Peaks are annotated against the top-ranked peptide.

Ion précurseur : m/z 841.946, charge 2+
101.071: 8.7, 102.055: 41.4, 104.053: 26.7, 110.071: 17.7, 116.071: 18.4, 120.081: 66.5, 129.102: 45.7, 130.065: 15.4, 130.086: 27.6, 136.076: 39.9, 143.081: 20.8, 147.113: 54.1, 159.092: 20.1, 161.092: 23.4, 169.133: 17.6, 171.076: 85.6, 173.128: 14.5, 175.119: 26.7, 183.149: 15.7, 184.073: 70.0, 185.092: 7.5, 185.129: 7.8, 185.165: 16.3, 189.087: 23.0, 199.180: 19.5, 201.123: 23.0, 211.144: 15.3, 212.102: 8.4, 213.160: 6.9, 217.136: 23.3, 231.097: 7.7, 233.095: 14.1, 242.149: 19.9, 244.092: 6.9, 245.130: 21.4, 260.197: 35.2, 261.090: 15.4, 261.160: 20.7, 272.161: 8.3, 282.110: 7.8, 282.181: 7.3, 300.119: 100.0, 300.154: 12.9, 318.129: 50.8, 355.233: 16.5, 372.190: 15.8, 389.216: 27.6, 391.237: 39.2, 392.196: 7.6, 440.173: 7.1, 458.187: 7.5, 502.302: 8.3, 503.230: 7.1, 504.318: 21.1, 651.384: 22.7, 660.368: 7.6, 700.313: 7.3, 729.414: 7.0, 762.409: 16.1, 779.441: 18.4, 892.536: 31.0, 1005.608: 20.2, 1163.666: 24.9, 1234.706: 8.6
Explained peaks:
y1 +K 147.113
y2 +I 260.197
y3 +M 391.237
y4 +L 504.318
y5 +F 651.384
y6 +Q 779.441
y7 +L 892.536
y8 +L 1005.608
y10 +SA 1163.666
y11 +A 1234.706
b2 +ST 189.087
b3 +E 318.129
y1-H2O 129.102
y1-NH3 130.086
y6-NH3 762.409
b2-H2O 171.076
b3-H2O 300.119
a2 161.092
int AL 185.129
int LM-CO 217.136
int TE 231.097
int EM-CO 233.095
int LQ 242.149
int LM 245.130
int EM 261.090
int FL 261.160
int SAL 272.161
int LLQ 355.233
int LQF 389.216
int FLM 392.196
int LLQF 502.302
imm. Q 101.071
imm. E 102.055
imm. M 104.053
imm. F 120.081
Best hit: STEMASALLQFLMIK
Assignment confidence: confident, 99%
Mods: none
Calculated monoisotopic mass: 1681.8783 Da
Matched intensity: 68%
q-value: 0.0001
Species: Neurospora crassa
Precursor neutral mass: 1681.877 Da
Residues whose order the peaks leave open: S1-T2, S6-A7

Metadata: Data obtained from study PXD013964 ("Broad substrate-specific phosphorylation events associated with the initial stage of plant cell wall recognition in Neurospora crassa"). Organism of origin: Neurospora crassa. Sample details: strain: FGSC 2489; genotype: wild type; medium: Vogel's salts, pre-grown on 2% sucrose; treatment: glucomannodextrins; dose: 2 mM; time: 2 minute. The proteins underwent trypsin digestion. MS instrument: Q Exactive.